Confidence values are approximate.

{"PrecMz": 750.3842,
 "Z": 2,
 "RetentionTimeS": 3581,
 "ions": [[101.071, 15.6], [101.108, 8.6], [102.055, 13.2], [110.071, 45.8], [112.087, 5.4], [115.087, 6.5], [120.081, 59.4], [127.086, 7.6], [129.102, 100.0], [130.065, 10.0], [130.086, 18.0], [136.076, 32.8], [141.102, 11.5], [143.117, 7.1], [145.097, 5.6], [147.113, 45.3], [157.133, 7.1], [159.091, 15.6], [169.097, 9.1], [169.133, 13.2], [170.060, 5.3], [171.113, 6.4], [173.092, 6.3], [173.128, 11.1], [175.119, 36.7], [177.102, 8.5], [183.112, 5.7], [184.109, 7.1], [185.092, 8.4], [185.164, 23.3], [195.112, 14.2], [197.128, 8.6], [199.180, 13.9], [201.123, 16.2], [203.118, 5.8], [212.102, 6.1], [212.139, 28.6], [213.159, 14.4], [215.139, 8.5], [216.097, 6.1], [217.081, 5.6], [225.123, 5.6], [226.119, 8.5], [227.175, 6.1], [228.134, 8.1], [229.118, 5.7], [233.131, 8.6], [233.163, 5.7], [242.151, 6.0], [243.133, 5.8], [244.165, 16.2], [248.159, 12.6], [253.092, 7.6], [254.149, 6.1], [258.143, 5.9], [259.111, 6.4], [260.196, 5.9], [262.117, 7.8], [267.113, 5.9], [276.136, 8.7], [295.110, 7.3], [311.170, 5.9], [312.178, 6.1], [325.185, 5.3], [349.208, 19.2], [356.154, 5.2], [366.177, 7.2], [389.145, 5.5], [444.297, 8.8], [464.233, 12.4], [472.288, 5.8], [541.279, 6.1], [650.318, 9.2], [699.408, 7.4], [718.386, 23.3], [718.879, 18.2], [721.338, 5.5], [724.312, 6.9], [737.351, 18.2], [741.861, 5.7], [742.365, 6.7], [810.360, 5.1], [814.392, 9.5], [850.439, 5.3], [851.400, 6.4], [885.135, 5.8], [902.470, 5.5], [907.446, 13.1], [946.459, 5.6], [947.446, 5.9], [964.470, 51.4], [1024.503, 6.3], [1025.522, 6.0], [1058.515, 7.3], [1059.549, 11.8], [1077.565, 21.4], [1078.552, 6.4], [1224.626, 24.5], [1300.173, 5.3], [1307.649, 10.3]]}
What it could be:
#1 KM(+15.99)FIGGLSWDTTK (confidence 99%)
Monoisotopic mass: 1498.7490 Da; Precursor error: +3.2 ppm; Intensity explained: 44%; Bonds covered: 10 of 12; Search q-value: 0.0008; Order not shown by the fragments: K1-M2, G6-L7
Peak identities: 129.102 y1-H2O+, 120.081 imm. F, 964.470 y9+, 147.113 y1+, 212.139 b2-CH4SO+, 1224.626 y11+, 1077.565 y10+, 349.208 y3+, 737.351 y6+, 130.086 y1-NH3+, 159.091 imm. W, 907.446 y8+, 248.159 y2+, 464.233 y4+, 1059.549 y10-H2O+, 650.318 y5+, 276.136 b2+, 101.108 a1+, 228.134 internal IGG, 742.365 precursor-NH3++ M+1, 259.111 b2-NH3+, 258.143 internal GLS, 947.446 y9-NH3+, 472.288 b4-CH4SO+, 741.861 precursor-NH3++, 946.459 y9-H2O+, 389.145 internal SWD, 850.439 b8+

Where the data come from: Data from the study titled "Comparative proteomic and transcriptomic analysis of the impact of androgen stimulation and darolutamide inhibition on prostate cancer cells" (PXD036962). Species: Homo sapiens. Experimental condition: strain: VCaP; material: prostate cancer cell line. The peptides result from digestion with trypsin. Precursors were fragmented using HCD; instrument: Q Exactive Plus.